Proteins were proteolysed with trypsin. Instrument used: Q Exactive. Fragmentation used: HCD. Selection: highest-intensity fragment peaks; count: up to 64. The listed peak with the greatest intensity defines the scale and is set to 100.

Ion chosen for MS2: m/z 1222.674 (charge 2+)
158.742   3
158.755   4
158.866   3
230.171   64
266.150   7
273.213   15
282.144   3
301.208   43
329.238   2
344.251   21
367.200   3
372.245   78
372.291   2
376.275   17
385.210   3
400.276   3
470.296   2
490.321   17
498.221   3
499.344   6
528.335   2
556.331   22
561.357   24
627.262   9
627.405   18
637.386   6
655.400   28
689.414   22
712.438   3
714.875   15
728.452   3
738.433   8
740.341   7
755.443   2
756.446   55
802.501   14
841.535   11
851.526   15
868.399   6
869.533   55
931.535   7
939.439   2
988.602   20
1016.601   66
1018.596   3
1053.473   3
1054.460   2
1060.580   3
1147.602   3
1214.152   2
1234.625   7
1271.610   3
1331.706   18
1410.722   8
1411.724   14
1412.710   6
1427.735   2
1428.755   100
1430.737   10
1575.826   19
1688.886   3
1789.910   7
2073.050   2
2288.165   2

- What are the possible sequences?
  (tmt)-AAPSVTLFPPSSEELQANK(tmt)
Confidence in the match: high, 99%

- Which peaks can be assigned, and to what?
  - 230.17: cleaved tag
- 273.21: a1
- 282.14: int PPS
- 301.21: b1
- 344.25: a2
- 372.25: b2
- 376.28: y1
- 385.21: int PSVT
- 490.32: y2
- 498.22: int PPSSE
- 528.34: a4
- 556.33: b4
- 561.36: y3
- 627.26: int PPSSEE
- 627.41: a5
- 637.39: b5-H2O
- 655.40: b5
- 689.41: y4
- 714.88: y11²⁺
- 728.45: a6
- 738.43: b6-H2O
- 756.45: b6
- 802.50: y5
- 841.54: a7
- 851.53: b7-H2O
- 869.53: b7
- 931.54: y6
- 988.60: a8
- 1016.60: b8
- 1060.58: y7
- 1147.60: y8
- 1214.15: precursor-NH3²⁺
- 1331.71: y10
- 1411.72: y11-NH3
- 1428.76: y11
- 1575.83: y12
- 1688.89: y13

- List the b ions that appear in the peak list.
  b1, b2, b4, b5, b6, b7 and b8.

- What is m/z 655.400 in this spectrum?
  m/z 655.400 is due to b5, that is, the first 5 residues (AAPSV), charge 1+.